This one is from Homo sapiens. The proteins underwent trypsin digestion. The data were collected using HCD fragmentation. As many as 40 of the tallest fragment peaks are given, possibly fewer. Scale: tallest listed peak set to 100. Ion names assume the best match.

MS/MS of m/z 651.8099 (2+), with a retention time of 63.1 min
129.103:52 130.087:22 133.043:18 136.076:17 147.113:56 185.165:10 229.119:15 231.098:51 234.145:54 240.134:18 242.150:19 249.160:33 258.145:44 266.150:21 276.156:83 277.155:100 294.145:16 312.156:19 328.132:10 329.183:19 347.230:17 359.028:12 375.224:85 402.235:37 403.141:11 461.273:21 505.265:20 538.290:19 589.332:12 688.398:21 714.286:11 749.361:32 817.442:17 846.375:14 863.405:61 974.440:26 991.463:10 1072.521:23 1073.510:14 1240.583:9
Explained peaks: {"147.113": "y1 +K", "234.145": "y2 +S", "347.230": "y3 +L", "461.273": "y4 +N", "589.332": "y5 +Q", "749.361": "y6 +C(+57.02)", "863.405": "y7 +N", "991.463": "y8 +Q", "312.156": "b3 +(-17.03)-QSL", "714.286": "b6 +QNC(+57.02)", "129.103": "y1-H2O", "130.087": "y1-NH3", "846.375": "y7-NH3", "974.440": "y8-NH3", "294.145": "b3-H2O", "329.183": "int(SLQ)", "403.141": "int(QNC(+57.02))", "133.043": "imm. C(cam)"}
Assignment: (-17.03)-QSLQNC(+57.02)QNLSK - 99%
Modifications: cyclisation to pyroglutamate on the N-terminus and carbamidomethylation on C6
Precursor error: +1.4 ppm
Share of listed intensity explained: 41%
From protein: Girdin (CCDC88A, Q3V6T2)
Protein positions: 519-529
Taxon: Homo sapiens
Observed mass: 1301.605 Da